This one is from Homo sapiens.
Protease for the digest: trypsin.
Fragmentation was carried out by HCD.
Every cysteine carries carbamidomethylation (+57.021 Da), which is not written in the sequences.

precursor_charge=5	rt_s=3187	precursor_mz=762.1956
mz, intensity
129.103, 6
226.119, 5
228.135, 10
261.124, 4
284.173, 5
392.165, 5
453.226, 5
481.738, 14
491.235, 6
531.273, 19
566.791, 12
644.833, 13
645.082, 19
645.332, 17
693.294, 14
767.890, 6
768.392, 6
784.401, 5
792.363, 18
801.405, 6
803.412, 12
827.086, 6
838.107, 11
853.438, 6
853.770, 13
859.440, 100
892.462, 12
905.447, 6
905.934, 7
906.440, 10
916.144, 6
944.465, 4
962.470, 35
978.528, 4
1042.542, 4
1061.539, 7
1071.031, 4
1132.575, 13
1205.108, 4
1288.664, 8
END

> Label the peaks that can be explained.
284.17 is y2 +HK, 1042.54 is y8, 905.93 is y15²⁺, 1071.03 is y18²⁺ +TTK, 784.40 is y20³⁺ +PL, 803.41 is y21³⁺ +G, 827.09 is y22³⁺ +A, 1288.66 is y23²⁺ +P, 859.44 is y23³⁺, 892.46 is y24³⁺ +V, 916.14 is y25³⁺ +A, 261.12 is b2 +PY, 392.17 is b3 +M, 491.24 is b4 +V, 693.29 is b6 +SD, 792.36 is b7 +V, 905.45 is b8 +L, 962.47 is b9 +G, 1061.54 is b10 +V, 1132.58 is b11 +A, 129.10 is y1-H2O, 645.33 is y10-H2O²⁺, 944.47 is b9-H2O, 226.12 is int PAG, 228.14 is int GVA, 906.44 is y15²⁺ 13C

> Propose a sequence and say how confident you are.
PYMVSDVLGVAVPAGPLTTKPDYAGHQLQQIM(+15.99)EHK - 99%